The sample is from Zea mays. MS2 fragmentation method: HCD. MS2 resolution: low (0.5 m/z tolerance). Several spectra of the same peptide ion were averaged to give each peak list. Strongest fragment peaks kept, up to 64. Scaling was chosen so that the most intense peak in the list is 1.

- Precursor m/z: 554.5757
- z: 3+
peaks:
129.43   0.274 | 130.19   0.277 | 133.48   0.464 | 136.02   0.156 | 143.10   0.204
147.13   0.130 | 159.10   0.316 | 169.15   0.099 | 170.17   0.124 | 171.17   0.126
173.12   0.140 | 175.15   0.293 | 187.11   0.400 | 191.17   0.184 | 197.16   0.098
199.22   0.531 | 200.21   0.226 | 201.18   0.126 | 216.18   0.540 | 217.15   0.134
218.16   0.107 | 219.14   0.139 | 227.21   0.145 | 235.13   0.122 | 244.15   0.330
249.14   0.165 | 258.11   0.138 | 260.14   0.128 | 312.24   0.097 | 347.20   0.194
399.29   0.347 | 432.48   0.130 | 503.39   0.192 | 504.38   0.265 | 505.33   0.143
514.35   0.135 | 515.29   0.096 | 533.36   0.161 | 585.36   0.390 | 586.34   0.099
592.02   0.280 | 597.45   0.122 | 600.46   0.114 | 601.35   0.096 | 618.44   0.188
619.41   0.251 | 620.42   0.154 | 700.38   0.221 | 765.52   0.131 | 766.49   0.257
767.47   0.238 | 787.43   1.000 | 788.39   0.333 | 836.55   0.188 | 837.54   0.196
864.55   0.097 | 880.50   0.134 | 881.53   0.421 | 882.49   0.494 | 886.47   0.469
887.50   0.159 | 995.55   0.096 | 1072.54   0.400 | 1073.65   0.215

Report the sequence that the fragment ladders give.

A neutral mass of 1660.705 Da follows from the precursor at m/z 554.5757 with charge 3+.

We read the y series from the C-terminus, starting from water plus a proton (19.018):
y1 175.15: +156.13 = R
y2 312.24: +137.09 = H
y3 399.29: +87.05 = S
y4 514.35: +115.06 = D
y5 585.36: +71.01 = A
y6 700.38: +115.02 = D
y7 787.43: +87.05 = S
y8 886.47: +99.04 = V
y9 1072.54: +186.07 = W
End of the y ladder to MH+: 589.17 = a stretch of undetermined residues

Sequence with mass gaps: [589.17 Da]WVSDADSHR.

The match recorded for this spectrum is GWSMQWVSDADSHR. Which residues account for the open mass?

589.17 = GWSMQ (calculated 589.232)
Total: 1660.705 Da calculated, 1660.705 Da from the precursor.

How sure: very high
Ion assignments:
| m/z | ion |
|---|---|
| 175.15 | y1 |
| 312.24 | y2 |
| 399.29 | y3 |
| 514.35 | y4 |
| 585.36 | y5 |
| 700.38 | y6 |
| 787.43 | y7 |
| 886.47 | y8 |
| 1072.54 | y9 |
| 244.15 | b2 |
| 592.02 | y10-H2O^2+ |
| 216.18 | a2 |
| 159.10 | imm W |
| 586.34 | y5 iso1 |
| 788.39 | y7 iso1 |
| 887.50 | y8 iso1 |
| 1073.65 | y9 iso1 |